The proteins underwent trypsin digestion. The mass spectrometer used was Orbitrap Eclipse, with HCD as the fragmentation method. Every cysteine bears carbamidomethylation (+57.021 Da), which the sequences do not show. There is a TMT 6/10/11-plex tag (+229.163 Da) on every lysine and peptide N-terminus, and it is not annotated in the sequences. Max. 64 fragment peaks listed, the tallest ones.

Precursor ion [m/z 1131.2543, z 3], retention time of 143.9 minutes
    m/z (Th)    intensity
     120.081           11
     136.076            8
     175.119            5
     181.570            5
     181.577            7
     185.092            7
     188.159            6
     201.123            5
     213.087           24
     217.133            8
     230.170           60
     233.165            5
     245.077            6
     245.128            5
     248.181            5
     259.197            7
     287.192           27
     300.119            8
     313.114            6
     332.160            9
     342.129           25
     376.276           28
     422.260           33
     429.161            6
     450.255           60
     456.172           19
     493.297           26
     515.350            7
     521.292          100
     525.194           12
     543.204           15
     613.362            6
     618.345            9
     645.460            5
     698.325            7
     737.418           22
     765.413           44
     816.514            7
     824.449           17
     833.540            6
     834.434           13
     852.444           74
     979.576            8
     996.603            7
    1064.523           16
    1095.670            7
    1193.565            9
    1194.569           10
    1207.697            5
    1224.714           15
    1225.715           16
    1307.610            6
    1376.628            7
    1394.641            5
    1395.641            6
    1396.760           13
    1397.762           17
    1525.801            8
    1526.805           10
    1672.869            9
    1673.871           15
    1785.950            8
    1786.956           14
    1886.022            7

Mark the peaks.
y1 = 376.28; y3 = 645.46; y5 = 833.54; y6 = 996.60; y7 = 1095.67; y8 = 1224.71; y10 = 1396.76; y11 = 1525.80; y12 = 1672.87; y13 = 1785.95; b1 = 287.19; b2 = 450.26; b3 = 521.29; b4 = 618.35; b5 = 765.41; b6 = 852.44; b8 = 1064.52; b9 = 1193.57; b10 = 1307.61; b11 = 1394.64; y2-NH3 = 515.35; y5-NH3 = 816.51; y6-NH3 = 979.58; y8-NH3 = 1207.70; b6-H2O = 834.43; b11-H2O = 1376.63; a1 = 259.20; a2 = 422.26; a3 = 493.30; a5 = 737.42; a6 = 824.45; internal SP = 185.09; internal SL = 201.12; internal PD = 213.09; internal PF-CO = 217.13; internal DE = 245.08; internal PF = 245.13; internal SPD = 300.12; internal YAP = 332.16; internal PDE = 342.13; internal SPDE = 429.16; internal PDEN = 456.17; internal PDENS = 543.20; imm F = 120.08; imm Y = 136.08; intact tag = 230.17; b9 13C = 1194.57; y8 13C = 1225.72; b11 13C = 1395.64; y10 13C = 1397.76; y11 13C = 1526.81; y12 13C = 1673.87; y13 13C = 1786.96

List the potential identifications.
GYAPFSPDENSLVLFEGDEVYSTIRK, 99%